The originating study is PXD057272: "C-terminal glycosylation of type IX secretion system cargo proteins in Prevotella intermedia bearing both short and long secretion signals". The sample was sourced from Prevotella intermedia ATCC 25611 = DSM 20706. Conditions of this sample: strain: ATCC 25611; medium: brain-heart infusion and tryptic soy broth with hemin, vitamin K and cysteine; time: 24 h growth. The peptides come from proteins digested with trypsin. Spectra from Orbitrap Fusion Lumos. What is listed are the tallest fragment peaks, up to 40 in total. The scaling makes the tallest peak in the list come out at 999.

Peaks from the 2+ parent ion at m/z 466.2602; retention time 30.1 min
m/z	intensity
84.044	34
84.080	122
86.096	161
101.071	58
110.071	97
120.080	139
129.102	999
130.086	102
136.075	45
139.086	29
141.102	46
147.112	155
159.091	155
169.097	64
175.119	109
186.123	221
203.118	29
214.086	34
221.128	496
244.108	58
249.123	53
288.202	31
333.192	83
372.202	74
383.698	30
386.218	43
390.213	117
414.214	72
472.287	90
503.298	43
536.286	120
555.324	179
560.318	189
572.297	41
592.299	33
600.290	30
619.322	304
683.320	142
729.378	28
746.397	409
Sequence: GKWGLGWK [0.99]
Mods: none
Calculated monoisotopic mass: 930.5076 Da
Neutral mass: 930.506 Da
Order not fixed by the main ion series: G1-K2
Matched peaks: 129.102: y1-H2O | 746.397: y6 | 186.123: b2 | 560.318: y5 | 86.096: imm L/I | 147.112: y1 | 159.091: imm W | 84.080: imm K-NH3 | 390.213: y3 | 130.086: y1-NH3 | 333.192: y2 | 372.202: b3 | 414.214: internal-WGLG | 169.097: b2-NH3 | 503.298: y4